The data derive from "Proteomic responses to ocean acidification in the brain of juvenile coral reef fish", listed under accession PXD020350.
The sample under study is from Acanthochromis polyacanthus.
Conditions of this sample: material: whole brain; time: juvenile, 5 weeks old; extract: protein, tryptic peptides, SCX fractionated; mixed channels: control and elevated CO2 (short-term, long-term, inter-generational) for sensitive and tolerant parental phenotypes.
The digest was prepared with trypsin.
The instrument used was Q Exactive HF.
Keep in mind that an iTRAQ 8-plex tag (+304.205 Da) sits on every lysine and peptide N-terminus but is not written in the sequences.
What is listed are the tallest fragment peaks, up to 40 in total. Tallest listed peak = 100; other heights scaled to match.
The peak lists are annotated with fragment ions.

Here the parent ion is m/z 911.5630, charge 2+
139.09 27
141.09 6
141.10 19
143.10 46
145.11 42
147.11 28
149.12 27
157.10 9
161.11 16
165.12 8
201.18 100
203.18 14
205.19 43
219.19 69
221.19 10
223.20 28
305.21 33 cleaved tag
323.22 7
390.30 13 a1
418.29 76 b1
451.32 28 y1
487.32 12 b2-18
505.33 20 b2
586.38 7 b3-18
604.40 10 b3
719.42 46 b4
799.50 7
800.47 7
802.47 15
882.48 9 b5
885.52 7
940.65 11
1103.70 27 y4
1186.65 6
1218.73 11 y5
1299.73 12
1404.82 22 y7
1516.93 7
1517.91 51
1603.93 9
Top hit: LSVDYGKK
Posterior probability: 99%
Modified residues: only the fixed ones
Molecular formula: C62[13C]21H140N19[15N]3O22
Calculated mass: 1821.1128 Da
Error: -0.7 ppm
Explained intensity: 33%
Bond coverage: 6 of 7
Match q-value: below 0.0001
Order not fixed by the main ion series: G6-K7